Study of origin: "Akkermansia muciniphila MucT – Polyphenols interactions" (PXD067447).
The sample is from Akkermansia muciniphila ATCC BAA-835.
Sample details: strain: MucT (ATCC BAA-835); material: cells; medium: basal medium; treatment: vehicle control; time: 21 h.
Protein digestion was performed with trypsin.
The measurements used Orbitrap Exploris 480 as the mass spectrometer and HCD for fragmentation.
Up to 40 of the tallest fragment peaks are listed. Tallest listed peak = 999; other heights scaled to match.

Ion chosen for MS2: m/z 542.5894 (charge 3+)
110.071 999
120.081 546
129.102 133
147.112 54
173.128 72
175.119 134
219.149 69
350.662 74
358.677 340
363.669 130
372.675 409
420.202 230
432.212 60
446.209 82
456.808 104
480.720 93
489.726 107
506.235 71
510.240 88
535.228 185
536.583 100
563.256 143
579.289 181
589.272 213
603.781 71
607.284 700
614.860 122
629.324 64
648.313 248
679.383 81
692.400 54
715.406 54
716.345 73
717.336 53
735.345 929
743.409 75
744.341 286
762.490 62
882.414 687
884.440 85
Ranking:
1. RDFSTHFSLDNMR, probability 99%
Chemical formula: C69H104N22O22S
Mass error: +2.9 ppm
Share of listed intensity explained: 80%
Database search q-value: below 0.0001
Protein match: 6-phosphogluconate dehydrogenase NAD-binding (Amuc_1944, B2UNP1)
Protein positions: 228-240
Organism: Akkermansia muciniphila
Order not shown by the fragments: R1-S4, N11-M12
Ions assigned: 175.119 is y1, 420.202 is y3, 535.228 is y4, 648.313 is y5, 735.345 is y6, 882.414 is y7, 510.240 is y8++, 506.235 is b4, 607.284 is b5, 744.341 is b6, 372.675 is b6++, 446.209 is b7++, 489.726 is b8++, 603.781 is b10++, 717.336 is y6-H2O, 589.272 is b5-H2O, 363.669 is b6-H2O++, 480.720 is b8-H2O++, 579.289 is a5, 716.345 is a6, 536.583 is prec-H2O+++, 110.071 is H immonium, 120.081 is F immonium